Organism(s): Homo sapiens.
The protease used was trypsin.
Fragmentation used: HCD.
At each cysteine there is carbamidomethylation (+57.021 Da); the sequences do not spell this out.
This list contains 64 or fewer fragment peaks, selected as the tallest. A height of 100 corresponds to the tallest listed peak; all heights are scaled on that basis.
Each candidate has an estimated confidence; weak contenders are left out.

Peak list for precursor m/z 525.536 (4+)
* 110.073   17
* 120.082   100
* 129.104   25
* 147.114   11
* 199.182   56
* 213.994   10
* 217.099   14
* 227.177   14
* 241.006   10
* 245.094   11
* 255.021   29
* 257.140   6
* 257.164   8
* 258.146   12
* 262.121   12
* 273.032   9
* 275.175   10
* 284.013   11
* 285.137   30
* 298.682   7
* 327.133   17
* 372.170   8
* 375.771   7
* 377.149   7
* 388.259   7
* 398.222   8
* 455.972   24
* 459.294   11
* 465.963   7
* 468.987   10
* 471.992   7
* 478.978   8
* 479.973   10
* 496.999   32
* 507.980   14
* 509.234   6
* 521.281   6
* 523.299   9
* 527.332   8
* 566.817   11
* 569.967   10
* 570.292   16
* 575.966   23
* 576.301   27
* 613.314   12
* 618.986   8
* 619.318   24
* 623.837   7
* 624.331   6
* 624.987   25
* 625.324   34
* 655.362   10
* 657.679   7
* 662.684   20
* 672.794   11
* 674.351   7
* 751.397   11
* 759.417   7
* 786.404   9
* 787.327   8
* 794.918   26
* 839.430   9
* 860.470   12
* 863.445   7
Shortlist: {"IIFHSGPTNSGKTYHAIQK": 0.99}
Modified residues: none
Molecular formula: C95H147N27O27
Calculated monoisotopic mass: 2098.0960 Da
Matched intensity: 60%
Backbone bonds with an ion: 16 of 18
Species: Homo sapiens
Measured neutral mass: 2098.115 Da
Peak identities: 110.073 immonium H, 120.082 immonium F, 129.104 y1-H2O, 147.114 y1, 199.182 a2, 227.177 b2, 257.140 FH-CO internal, 257.164 y2-H2O, 258.146 y2-NH3, 275.175 y2, 285.137 FH internal, 298.682 y5 2+, 372.170 FHS internal, 388.259 y3, 398.222 IFH internal, 459.294 y4, 521.281 parent-NH3 4+, 523.299 y9 2+, 566.817 y10 2+, 575.966 y16 3+, 576.301 y16 3+ iso1, 623.837 y11 2+, 624.987 y17 3+, 625.324 y17 3+ iso1, 655.362 b6, 662.684 y18 3+, 751.397 y14 2+, 759.417 y6, 786.404 y15-NH3 2+, 794.918 y15 2+, 860.470 y7, 863.445 y16 2+